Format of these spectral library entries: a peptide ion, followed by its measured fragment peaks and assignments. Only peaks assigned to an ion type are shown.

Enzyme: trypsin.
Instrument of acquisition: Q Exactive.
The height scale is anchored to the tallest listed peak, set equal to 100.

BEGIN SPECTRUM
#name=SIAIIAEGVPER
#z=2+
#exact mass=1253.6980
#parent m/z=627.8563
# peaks
173.128  19 a2, 201.123  71 b2, 272.160  98 b3, 384.187  20 y3-NH3, 385.248  19 b4
401.212  30 y3, 557.302  35 y5, 757.382  91 y7, 870.462  100 y8
END SPECTRUM
Confidence in the match: confident

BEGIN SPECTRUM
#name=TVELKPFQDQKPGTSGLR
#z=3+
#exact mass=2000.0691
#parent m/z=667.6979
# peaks
120.081  31 F immonium, 173.128  100 a2, 175.119  13 y1, 183.113  4 b2-H2O, 201.123  41 b2
215.139  8 int(EL-CO), 217.134  9 int(PF-CO), 226.155  7 int(KP), 229.117  5 int(VE), 242.186  7 int(LK)
243.134  5 int(EL), 244.092  5 int(QD), 245.129  7 int(PF), 288.202  4 y2, 330.166  23 b3
344.193  6 y7++, 373.186  8 int(PFQ), 488.213  11 int(PFQD), 590.328  11 y6, 616.275  7 int(PFQDQ)
669.371  4 y7-H2O, 687.378  99 y7, 707.362  4 y13-NH3++, 715.873  20 y13++, 744.369  9 int(PFQDQK)
779.921  5 y14++, 1430.736  6 y13
END SPECTRUM
Confidence in the match: confident

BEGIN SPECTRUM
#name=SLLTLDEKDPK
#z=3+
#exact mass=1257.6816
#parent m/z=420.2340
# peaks
129.102  42 y1-H2O, 130.086  12 y1-NH3, 147.113  23 y1, 173.128  100 a2, 201.123  19 b2
226.155  15 y2-H2O, 244.165  67 y2, 300.156  4 y5-NH3++, 330.166  5 int(TLD), 355.160  9 int(DEK-H2O)
358.161  3 int(LDE), 373.172  12 int(DEK), 443.249  2 int(LTLD), 459.207  3 int(TLDE), 486.256  4 int(LDEK)
488.198  12 int(DEKD), 616.329  2 y5, 731.361  4 y6, 844.438  3 y7
END SPECTRUM
Confidence in the match: confident

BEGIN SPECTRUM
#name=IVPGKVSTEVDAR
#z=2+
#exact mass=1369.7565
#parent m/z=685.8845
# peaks
127.086  3 int(PG-CO), 155.082  8 int(PG), 158.093  4 y1-NH3, 175.119  16 y1, 185.165  31 a2
186.124  29 int(GK), 203.103  3 int(TE-CO), 213.160  7 b2, 229.129  3 y2-NH3, 231.098  3 int(TE)
246.156  100 y2, 283.176  45 int(PGK), 285.192  3 int(GKV), 361.183  3 y3, 382.245  36 int(VPGK)
460.251  9 y4, 469.278  5 int(PGKVS), 502.772  7 y9++, 531.282  7 y10++, 570.323  3 int(PGKVST)
570.805  3 y11-H2O++, 571.311  3 y11-H2O++ isotope, 579.809  34 y11++, 589.293  6 y5, 690.342  15 y6
777.373  81 y7, 876.442  54 y8, 1004.536  5 y9, 1061.557  12 y10, 1158.613  31 y11
END SPECTRUM
Confidence in the match: confident

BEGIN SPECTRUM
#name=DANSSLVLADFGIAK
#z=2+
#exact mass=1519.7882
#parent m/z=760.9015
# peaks
120.081  28 F immonium, 129.102  32 y1-H2O, 147.113  25 y1, 159.077  66 a2, 184.072  15 int(NS-H2O)
186.087  23 int(AN), 187.074  60 b2, 200.140  19 y2-H2O, 201.123  23 y2-NH3, 202.082  45 int(NS)
213.160  21 int(LV), 218.150  69 y2, 242.151  14 int(GIA), 300.155  30 int(LAD), 301.114  45 b3
318.181  23 int(FGI), 320.123  26 int(DFG), 331.233  21 y3, 370.135  24 b4-H2O, 388.145  21 b4
388.256  54 y4, 391.161  35 int(ADFG), 433.209  16 int(DFGI), 457.165  21 b5-H2O, 535.324  100 y5
570.252  22 b6-H2O, 650.349  45 y6, 721.386  60 y7, 834.472  79 y8, 933.541  55 y9
1046.627  22 y10
END SPECTRUM
Confidence in the match: confident